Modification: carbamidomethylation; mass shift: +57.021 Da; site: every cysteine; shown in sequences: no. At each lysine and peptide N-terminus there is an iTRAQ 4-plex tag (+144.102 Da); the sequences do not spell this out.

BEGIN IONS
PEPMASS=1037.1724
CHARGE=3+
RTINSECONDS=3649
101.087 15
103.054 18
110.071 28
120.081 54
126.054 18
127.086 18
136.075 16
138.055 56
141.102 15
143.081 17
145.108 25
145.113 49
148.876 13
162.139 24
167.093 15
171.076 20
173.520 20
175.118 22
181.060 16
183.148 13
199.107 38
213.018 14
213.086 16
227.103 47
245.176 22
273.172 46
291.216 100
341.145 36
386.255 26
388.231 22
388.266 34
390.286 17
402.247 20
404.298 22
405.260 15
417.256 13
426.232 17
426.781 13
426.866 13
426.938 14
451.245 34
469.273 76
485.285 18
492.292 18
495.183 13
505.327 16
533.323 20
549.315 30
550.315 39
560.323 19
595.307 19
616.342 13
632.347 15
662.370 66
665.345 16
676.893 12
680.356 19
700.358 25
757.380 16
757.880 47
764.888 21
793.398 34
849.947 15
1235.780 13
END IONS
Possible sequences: {"QIFEPGLGM[+15.9949]EHCDTLNVSLQMGSNK": "fairly high"}
PTMs: oxidation on M9; Formula: C126[13C]6H213N35[15N]2O43S3; Theoretical neutral mass: 3108.4922 Da; Cleavages seen: 9 of 24; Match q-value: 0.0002; Precursor neutral mass: 3108.495 Da
Peak labels: y1 +K 291.22, y2 +N 405.26, y3 +S 492.29, y4 +G 549.32, y5 +M 680.36, b1 +Q 273.17, b2 +I 386.26, b3 +F 533.32, b4 +E 662.37, y2-NH3 388.23, a1 245.18, a3 505.33, H immonium 110.07, F immonium 120.08

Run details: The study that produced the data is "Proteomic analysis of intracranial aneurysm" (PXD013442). Species sampled: Homo sapiens. Recorded for this sample: material: brain vessel tissue; groups in itraq mix: control and three intracranial aneurysm subgroups (pooled). Digestion protease: trypsin. Fragment spectra were generated by HCD and measured on LTQ Orbitrap.